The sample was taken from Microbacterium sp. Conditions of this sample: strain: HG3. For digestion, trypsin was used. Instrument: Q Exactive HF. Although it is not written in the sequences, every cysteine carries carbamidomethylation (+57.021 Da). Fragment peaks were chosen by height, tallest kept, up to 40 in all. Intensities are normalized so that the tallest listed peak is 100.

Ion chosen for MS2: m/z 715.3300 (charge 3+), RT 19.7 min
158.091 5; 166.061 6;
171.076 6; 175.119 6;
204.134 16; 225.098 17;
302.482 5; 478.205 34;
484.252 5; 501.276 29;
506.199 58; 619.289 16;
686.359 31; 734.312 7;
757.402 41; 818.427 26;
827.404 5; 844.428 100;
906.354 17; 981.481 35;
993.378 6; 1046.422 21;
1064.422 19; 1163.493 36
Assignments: 175.119 y1, 501.276 y4, 686.359 y6, 757.402 y7, 844.428 y8, 981.481 y9, 506.199 b5, 619.289 b6, 734.312 b7, 906.354 b9, 993.378 b10, 1064.422 b11, 1163.493 b12, 158.091 y1-NH3, 484.252 y4-NH3, 827.404 y8-NH3, 1046.422 b11-H2O, 478.205 a5, 225.098 internal HS
Sequences that fit:
1. [Gln->pyro-Glu]-QGEAHLDGDSAVHSANAPQTR | 0.99
Chemical formula: C87H134N30O34
Monoisotopic mass: 2142.9679 Da
Error: +0.1 ppm
Explained intensity: 89%
Bond coverage: 12 of 20
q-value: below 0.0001
Order taken from the database: Q1-H5, G8-D9, N16-A17, P18-T20